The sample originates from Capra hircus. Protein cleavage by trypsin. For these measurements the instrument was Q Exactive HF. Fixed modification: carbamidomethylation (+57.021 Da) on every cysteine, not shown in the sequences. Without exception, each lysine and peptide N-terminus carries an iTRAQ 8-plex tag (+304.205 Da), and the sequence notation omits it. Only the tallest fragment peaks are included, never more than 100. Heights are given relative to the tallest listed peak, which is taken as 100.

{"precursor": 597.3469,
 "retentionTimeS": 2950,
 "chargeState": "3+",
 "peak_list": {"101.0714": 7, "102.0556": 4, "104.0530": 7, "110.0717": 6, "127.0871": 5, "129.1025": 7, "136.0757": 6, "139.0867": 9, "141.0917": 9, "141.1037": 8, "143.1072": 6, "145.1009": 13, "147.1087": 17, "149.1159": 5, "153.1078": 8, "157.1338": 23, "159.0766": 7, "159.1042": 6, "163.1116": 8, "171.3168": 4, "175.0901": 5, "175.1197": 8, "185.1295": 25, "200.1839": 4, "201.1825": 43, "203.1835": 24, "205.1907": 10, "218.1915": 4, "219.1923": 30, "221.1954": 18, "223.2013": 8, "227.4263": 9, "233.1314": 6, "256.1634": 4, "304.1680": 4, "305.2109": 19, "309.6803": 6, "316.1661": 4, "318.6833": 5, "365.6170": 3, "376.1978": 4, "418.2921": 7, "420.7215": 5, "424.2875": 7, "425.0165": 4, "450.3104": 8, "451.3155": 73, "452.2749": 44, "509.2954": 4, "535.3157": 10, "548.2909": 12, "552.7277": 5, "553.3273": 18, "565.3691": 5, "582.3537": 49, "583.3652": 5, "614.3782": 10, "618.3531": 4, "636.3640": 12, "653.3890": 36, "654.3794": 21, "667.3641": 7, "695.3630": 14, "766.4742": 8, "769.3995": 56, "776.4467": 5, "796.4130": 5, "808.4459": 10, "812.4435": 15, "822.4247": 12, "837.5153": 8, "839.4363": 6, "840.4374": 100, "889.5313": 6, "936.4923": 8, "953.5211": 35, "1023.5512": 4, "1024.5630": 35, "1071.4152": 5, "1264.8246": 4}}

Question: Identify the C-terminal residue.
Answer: Lysine, written K.

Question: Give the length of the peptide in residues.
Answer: Its length is 11 residues.

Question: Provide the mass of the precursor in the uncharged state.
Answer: It comes to 1789.019 Da, via (m/z − 1.00728) × 3.

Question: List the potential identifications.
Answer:
- FTTN(deam)AIALAMK - 0.99

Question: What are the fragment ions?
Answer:
104.0530  Imm-M
157.1338  internal-AI-CO
185.1295  internal-AI
256.1634  internal-AIA
305.2109  cleaved tag
316.1661  internal-LAM
318.6833  y3-NH3^2
424.2875  a1
451.3155  y1
452.2749  b1
535.3157  b2-H2O
553.3273  b2
582.3537  y2
636.3640  b3-H2O
653.3890  y3
654.3794  b3
766.4742  y4
769.3995  b4
812.4435  a5
822.4247  b5-H2O
837.5153  y5
840.4374  b5
936.4923  b6-NH3
953.5211  b6
1024.5630  b7

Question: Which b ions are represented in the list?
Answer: b1, b2, b3, b4, b5, b6 and b7.

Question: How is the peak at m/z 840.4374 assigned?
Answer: The peak at m/z 840.4374 belongs to b5, i.e. the first 5 residues (FTTNA), charge 1+.